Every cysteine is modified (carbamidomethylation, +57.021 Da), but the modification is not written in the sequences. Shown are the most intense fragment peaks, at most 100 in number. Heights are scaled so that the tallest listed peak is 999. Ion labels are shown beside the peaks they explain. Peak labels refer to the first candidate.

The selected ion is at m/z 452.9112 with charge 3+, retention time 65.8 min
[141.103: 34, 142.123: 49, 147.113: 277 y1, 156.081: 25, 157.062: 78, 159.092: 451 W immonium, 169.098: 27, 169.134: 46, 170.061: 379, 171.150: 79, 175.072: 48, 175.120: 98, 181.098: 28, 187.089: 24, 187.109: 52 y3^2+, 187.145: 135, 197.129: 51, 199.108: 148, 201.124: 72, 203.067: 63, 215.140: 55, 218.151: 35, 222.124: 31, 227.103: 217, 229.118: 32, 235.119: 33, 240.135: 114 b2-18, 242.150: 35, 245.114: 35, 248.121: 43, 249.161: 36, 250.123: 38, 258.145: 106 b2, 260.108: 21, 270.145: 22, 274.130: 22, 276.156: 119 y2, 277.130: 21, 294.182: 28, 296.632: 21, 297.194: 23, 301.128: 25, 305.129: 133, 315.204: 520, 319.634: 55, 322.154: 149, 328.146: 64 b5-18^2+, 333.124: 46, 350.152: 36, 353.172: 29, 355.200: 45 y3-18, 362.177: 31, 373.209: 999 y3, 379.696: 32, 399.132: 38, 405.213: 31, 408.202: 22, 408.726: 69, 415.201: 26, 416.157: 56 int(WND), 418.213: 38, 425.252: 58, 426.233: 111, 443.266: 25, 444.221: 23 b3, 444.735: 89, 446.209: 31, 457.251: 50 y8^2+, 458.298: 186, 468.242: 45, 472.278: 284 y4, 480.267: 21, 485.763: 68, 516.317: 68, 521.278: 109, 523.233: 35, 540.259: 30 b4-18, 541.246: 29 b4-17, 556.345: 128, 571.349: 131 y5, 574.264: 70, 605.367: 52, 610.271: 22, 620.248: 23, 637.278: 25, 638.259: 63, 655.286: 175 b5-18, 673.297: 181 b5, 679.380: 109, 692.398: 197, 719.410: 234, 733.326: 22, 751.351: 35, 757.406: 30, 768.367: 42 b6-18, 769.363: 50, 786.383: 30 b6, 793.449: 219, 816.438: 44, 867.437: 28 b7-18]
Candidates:
1. EKWNDLVVPEK | 99%
Modifications: none | Monoisotopic mass: 1355.7085 Da | Precursor error: +2.4 ppm | Matched intensity: 37% | Neutral mass: 1355.712 Da | Order not fixed by the main ion series: E1-K2, N4-D5

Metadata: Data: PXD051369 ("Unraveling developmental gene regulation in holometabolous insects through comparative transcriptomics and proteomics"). The sample analysed here came from Bombyx mori. The sample: material: whole animal; time: pupa, day 3 post-pupation; stage: pupa. Peptides were produced with trypsin as the protease. MS2 spectra: HCD, acquired on Orbitrap Exploris 480.